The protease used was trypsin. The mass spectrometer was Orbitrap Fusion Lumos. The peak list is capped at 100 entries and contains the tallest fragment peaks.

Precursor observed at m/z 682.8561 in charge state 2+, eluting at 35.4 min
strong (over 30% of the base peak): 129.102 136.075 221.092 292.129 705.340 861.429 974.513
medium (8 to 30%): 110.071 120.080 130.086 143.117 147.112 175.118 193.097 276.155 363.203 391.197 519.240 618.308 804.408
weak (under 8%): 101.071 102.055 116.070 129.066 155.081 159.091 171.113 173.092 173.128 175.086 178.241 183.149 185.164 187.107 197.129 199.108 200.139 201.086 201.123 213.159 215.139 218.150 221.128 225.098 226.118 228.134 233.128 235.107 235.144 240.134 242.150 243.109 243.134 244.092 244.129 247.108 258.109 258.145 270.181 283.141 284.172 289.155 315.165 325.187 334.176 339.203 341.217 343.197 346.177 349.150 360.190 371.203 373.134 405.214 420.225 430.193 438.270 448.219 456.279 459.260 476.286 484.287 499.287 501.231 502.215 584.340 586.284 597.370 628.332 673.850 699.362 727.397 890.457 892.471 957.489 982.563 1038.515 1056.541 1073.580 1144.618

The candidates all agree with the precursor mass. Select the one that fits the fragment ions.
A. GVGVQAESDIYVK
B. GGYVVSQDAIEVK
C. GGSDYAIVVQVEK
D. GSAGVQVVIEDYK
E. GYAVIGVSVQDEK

Which one? E, GYAVIGVSVQDEK. A count of matched b and y ions gives 1 for A, 1 for B, 2 for C, 1 for D and 12 for E.

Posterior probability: 99%
Assigned peaks:
* 147.11 = y1
* 276.16 = y2
* 519.24 = y4
* 618.31 = y5
* 705.34 = y6
* 804.41 = y7
* 861.43 = y8
* 1073.58 = y10
* 1144.62 = y11
* 221.09 = b2
* 292.13 = b3
* 391.20 = b4
* 129.10 = y1-H2O
* 130.09 = y1-NH3
* 258.15 = y2-H2O
* 501.23 = y4-H2O
* 502.22 = y4-NH3
* 193.10 = a2
* 363.20 = a4
* 673.85 = precursor-H2O^2
* 143.12 = AV-CO internal
* 171.11 = AV internal
* 185.16 = VI-CO internal
* 187.11 = VS internal
* 200.14 = VQ-CO internal
* 213.16 = VI internal
* 226.12 = GVS-H2O internal
* 228.13 = VQ internal
* 235.11 = YA internal
* 244.09 = QD internal
* 244.13 = GVS internal
* 270.18 = VIG internal
* 315.17 = SVQ internal
* 334.18 = YAV internal
* 341.22 = AVIG internal
* 343.20 = GVSV internal
* 373.13 = QDE internal
* 430.19 = SVQD internal
* 101.07 = Q immonium
* 102.06 = E immonium
* 136.08 = Y immonium